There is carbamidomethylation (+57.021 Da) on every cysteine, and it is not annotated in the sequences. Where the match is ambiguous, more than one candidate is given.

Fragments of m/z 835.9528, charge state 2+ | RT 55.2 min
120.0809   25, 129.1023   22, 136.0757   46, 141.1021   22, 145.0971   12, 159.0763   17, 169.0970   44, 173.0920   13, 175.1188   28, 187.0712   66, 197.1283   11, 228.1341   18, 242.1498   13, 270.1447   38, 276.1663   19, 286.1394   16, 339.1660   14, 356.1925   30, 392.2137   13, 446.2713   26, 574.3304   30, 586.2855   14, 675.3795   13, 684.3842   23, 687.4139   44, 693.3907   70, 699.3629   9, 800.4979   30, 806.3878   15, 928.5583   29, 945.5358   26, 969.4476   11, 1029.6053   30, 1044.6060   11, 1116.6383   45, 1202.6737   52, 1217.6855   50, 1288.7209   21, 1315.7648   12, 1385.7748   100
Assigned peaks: y13+ 1385.7748, y13++ 693.3907, b2+ 187.0712, y11+ 1217.6855, y10+ 1116.6383, y6+ 687.4139, internal PA 169.0970, internal PAT 270.1447, y7+ 800.4979, y9+ 1029.6053, y5+ 574.3304, y8+ 928.5583, y1+ 175.1188, y4+ 446.2713, y13-H2O++ 684.3842, internal PA-CO 141.1021, y12+ 1288.7209, y2+ 276.1663, a2+ 159.0763, b3+ 286.1394, internal PATSTQ 586.2855, internal QI 242.1498, internal AT 173.0920, internal AT-CO 145.0971, internal VP 197.1283
Peptide call: DAVPATSTQILQGITR (90%)
Mods: none
Molecular formula: C71H123N21O25
Cleavages seen: 13 of 15
Precursor neutral mass: 1669.891 Da

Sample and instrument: The digest was prepared with trypsin. Analysis was carried out on Q Exactive HF.